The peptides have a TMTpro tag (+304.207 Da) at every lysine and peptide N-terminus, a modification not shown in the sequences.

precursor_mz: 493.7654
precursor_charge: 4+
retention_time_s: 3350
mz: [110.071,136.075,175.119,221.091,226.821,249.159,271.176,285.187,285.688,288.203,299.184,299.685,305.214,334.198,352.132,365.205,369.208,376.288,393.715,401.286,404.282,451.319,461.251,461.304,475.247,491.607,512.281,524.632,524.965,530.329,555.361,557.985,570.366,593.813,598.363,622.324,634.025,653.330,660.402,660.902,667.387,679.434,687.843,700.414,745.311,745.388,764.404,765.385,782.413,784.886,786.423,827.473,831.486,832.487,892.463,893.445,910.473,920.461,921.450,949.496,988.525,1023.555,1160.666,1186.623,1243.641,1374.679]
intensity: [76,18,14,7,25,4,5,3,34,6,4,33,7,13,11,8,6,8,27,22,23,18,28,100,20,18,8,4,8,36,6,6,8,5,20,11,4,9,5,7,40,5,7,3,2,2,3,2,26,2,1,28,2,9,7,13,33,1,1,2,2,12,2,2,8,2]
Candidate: VGHMGYIQDHELIR
Confidence: very high, 99%
Calculated monoisotopic mass: 1971.0321 Da
Mass error: +0.2 ppm
Intensity explained: 73%
Bonds covered: 13 of 13
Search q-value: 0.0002
Observed mass: 1971.032 Da
Order not shown by the fragments: none
Matched peaks: 110.071 (H immonium), 136.075 (Y immonium), 175.119 (y(1)), 221.091 (int GY), 271.176 (y(2)-NH3), 288.203 (y(2)), 299.685 (b(3)²⁺), 305.214 (tag ion), 334.198 (y(5)²⁺), 352.132 (int MGY), 365.205 (b(4)²⁺), 376.288 (a(1)), 393.715 (b(5)²⁺), 401.286 (y(3)), 404.282 (b(1)), 461.304 (b(2)), 475.247 (b(6)²⁺), 512.281 (y(8)²⁺), 530.329 (y(4)), 570.366 (a(3)), 593.813 (y(9)²⁺), 598.363 (b(3)), 622.324 (y(10)²⁺), 653.330 (b(9)²⁺), 667.387 (y(5)), 687.843 (y(11)²⁺), 764.404 (y(6)-H2O), 765.385 (y(6)-NH3), 782.413 (y(6)), 784.886 (y(13)²⁺), 786.423 (b(5)), 892.463 (y(7)-H2O), 893.445 (y(7)-NH3), 910.473 (y(7)), 1023.555 (y(8)), 1186.623 (y(9)), 1243.641 (y(10)), 1374.679 (y(11))

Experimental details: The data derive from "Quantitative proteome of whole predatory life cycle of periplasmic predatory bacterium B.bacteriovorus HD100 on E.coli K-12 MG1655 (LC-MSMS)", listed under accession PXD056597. The material is from Bdellovibrio bacteriovorus HD100. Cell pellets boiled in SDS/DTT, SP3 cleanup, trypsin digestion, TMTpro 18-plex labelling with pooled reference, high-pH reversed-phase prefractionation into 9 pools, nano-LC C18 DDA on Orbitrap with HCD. Sample details: strain: HD100 and K-12 MG1655; material: cell pellet; genotype: wild type; medium: Ca/HEPES buffer. Proteins were proteolysed with trypsin. Analysis was carried out on Orbitrap Fusion Lumos.